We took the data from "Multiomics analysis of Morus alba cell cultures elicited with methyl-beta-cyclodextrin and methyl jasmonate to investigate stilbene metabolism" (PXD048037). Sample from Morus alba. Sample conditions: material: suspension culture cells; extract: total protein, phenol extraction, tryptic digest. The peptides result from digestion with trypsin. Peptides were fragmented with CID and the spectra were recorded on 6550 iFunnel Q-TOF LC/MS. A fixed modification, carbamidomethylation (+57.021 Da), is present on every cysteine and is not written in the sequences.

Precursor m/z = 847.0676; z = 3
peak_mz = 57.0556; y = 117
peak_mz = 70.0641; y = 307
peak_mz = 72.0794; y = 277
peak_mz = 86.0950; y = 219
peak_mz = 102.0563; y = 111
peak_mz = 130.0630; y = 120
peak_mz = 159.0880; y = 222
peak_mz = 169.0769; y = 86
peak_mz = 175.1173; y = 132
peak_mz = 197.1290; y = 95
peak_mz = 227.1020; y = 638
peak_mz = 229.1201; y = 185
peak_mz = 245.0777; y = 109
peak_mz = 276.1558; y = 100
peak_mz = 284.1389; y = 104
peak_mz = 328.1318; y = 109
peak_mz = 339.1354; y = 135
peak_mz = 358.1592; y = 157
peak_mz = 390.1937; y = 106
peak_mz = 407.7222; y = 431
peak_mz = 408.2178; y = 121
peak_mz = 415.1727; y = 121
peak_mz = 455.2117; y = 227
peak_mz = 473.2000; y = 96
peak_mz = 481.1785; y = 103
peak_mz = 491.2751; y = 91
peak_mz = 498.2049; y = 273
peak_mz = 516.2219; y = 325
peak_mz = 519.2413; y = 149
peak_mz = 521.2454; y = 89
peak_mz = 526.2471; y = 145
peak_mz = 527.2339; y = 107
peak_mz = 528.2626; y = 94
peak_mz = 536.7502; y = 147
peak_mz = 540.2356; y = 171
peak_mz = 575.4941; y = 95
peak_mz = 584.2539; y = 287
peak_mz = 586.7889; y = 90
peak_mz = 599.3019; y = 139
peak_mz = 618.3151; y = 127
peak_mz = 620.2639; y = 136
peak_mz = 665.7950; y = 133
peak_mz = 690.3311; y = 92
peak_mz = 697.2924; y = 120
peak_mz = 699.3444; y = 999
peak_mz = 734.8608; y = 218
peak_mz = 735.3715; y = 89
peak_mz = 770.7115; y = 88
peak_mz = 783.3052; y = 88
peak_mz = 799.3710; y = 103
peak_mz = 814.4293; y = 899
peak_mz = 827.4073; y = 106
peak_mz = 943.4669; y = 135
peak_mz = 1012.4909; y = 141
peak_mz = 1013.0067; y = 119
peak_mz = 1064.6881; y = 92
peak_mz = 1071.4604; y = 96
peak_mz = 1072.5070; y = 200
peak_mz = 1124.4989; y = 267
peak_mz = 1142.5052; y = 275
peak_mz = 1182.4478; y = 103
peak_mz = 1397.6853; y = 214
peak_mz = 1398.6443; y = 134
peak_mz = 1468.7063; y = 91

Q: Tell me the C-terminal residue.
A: Lysine, symbol K.

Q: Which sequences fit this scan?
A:
1. GNWGTPTDEIAPEVEEPVVENEK, probability 99%

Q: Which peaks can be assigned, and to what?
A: 276.16 = y2; 390.19 = y3; 519.24 = y4; 618.32 = y5; 814.43 = y7; 407.72 = y7++; 943.47 = y8; 1072.51 = y9; 1397.69 = y12; 699.34 = y12++; 1468.71 = y13; 734.86 = y13++; 1012.49 = y18++; 415.17 = b4; 516.22 = b5; 1071.46 = b10; 1142.51 = b11; 690.33 = y12-H2O++; 498.20 = b5-H2O; 697.29 = b7-NH3; 1124.50 = b11-H2O; 197.13 = int(PV); 227.10 = int(PE); 229.12 = int(EV); 245.08 = int(DE); 358.16 = int(DEI); 455.21 = int(PEVE); 584.25 = int(PEVEE); 70.06 = P immonium; 72.08 = V immonium; 86.10 = L/I immonium; 102.06 = E immonium

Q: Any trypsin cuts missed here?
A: None present.

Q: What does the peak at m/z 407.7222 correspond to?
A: Ion y7++ is the peak at m/z 407.7222: the last 7 residues (PVVENEK), charge 2+.

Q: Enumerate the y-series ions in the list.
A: y2, y3, y4, y5, y7, y8, y9, y12, y13 and y18.

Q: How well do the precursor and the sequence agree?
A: Error +1.9 ppm vs. calculated m/z 847.0660.